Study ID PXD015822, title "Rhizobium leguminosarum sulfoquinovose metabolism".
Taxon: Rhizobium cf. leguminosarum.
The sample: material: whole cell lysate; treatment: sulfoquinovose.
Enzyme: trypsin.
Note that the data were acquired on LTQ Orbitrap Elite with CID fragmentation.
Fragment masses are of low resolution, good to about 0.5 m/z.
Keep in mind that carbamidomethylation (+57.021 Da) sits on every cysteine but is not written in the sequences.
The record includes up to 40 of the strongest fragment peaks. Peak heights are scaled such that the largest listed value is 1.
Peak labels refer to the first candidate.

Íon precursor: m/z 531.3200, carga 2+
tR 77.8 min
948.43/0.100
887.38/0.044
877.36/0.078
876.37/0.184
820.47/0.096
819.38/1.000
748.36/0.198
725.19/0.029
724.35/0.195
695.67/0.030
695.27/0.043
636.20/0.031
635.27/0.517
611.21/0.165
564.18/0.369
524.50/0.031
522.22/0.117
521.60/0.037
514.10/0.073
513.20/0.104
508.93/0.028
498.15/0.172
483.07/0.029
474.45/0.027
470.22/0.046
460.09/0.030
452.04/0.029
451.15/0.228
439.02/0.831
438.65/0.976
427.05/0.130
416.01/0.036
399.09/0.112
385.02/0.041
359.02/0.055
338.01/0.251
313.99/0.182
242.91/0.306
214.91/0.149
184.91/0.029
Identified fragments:
338.01 y2
451.15 y3
564.18 y4
635.27 y5
748.36 y6
819.38 y7
948.43 y8
242.91 b2
313.99 b3
427.05 b4
498.15 b5
611.21 b6
724.35 b7
887.38 b8
214.91 a2
399.09 a4
470.22 a5
522.22 precursor-H2O²⁺
452.04 y3 13C
636.20 y5 13C
725.19 b7 13C
820.47 y7 13C
Call: IEALALLYR
Certainty: confident
Mods: none | Calculated monoisotopic mass: 1060.6281 Da | Error: -2.5 ppm | Share of listed intensity explained: 63% | Bonds covered: 8 of 8 | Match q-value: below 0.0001